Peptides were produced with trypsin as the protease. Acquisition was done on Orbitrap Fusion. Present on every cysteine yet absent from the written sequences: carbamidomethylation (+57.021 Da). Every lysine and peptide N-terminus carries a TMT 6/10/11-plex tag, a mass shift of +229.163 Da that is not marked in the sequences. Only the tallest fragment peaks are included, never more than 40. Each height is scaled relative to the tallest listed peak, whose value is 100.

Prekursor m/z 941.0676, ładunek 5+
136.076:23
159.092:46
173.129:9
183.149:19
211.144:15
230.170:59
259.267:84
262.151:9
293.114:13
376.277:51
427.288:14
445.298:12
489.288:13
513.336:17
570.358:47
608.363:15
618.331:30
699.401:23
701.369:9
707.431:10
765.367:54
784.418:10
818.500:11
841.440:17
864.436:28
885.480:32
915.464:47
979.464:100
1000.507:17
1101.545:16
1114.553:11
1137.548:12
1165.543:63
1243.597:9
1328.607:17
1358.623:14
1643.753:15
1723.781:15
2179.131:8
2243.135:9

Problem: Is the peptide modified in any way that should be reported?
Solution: Yes, specifically oxidation on M5.

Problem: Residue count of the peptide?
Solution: Length: 34 residues.

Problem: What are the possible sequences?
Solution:
  TSAEM[Oxidation]VDWYEELVSKYPIISIEDGLDENDWEGHK: high

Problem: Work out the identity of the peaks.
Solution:
136.076 → imm. Y
159.092 → imm. W
183.149 → int(PI-CO)
211.144 → int(PI)
230.170 → whole tag
293.114 → int(YE)
376.277 → y(1)
427.288 → int(SK-H2O)
445.298 → int(SK)
489.288 → b(3)
513.336 → y(2)
570.358 → y(3)
608.363 → int(SKY)
618.331 → b(4)
699.401 → y(4)
701.369 → b(5)-CH4SO
707.431 → int(VSKY)
765.367 → b(5)
864.436 → b(6)
885.480 → y(5)
915.464 → b(7)-CH4SO
979.464 → b(7)
1000.507 → y(6)
1101.545 → b(8)-CH4SO
1114.553 → y(7)
1137.548 → a(8)
1165.543 → b(8)
1243.597 → y(8)
1328.607 → b(9)
1358.623 → y(9)
1643.753 → y(12)
2179.131 → b(15)-CH4SO
2243.135 → b(15)

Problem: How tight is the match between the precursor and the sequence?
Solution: -1.5 ppm, based on a calculated m/z of 941.0690.

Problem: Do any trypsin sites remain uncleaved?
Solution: Yes; the enzyme missed 1, after K15.

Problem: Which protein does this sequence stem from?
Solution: Enolase (eno, P37869), residues 266 to 299.